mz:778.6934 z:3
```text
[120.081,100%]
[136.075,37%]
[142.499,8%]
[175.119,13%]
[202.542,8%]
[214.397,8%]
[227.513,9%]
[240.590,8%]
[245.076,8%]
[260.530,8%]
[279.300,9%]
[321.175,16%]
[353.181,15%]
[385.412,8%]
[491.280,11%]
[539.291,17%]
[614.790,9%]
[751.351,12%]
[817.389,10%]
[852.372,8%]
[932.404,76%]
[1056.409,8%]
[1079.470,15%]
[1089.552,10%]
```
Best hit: VRGPEYDDFLDEFMEAVSSK, 0.90
Modifications: none | Share of listed intensity explained: 67% | Bonds covered: 6 of 19 | Source protein: Malic enzyme (ME1, A0ABI7X4M8) | Species: Felis catus | Measured neutral mass: 2333.058 Da
Peak assignments: 120.081 -> b2-NH3(2+), 136.075 -> immonium Y, 245.076 -> int DE, 321.175 -> y3, 491.280 -> y5, 539.291 -> b5, 817.389 -> b7, 932.404 -> b8, 1079.470 -> b9

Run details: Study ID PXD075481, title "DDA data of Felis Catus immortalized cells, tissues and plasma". The sample analysed here came from Felis catus. Recorded for this sample: material: brain tissue; health: healthy. The digestion used trypsin. Fragmentation was carried out by HCD, with Q Exactive HF as the instrument.